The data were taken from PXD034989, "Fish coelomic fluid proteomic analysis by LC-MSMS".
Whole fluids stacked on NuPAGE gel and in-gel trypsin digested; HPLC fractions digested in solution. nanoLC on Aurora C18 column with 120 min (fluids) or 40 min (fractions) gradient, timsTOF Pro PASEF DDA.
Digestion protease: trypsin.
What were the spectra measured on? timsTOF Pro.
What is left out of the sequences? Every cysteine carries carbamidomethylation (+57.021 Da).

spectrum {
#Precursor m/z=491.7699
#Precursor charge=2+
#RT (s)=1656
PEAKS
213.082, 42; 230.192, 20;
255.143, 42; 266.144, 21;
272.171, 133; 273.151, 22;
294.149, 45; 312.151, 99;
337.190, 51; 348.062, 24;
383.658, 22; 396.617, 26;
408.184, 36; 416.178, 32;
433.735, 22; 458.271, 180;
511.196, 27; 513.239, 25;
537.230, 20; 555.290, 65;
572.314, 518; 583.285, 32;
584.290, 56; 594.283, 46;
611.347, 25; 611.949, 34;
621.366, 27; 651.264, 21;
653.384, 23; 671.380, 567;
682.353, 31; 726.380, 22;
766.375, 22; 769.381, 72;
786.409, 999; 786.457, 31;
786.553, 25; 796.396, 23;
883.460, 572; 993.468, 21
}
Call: VPDVNSVPR [very high, 99%]
Modifications: none
Calculated monoisotopic mass: 981.5243 Da
Mass error: +0.9 ppm
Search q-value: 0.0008
Measured neutral mass: 981.525 Da
Fragment ions: y7 = 786.409 | y8 = 883.460 | y6 = 671.380 | y5 = 572.314 | y4 = 458.271 | y2 = 272.171 | b3 = 312.151 | y7-NH3 = 769.381 | y5-NH3 = 555.290 | b6-H2O = 594.283 | y2-NH3 = 255.143 | internal DVNS = 416.178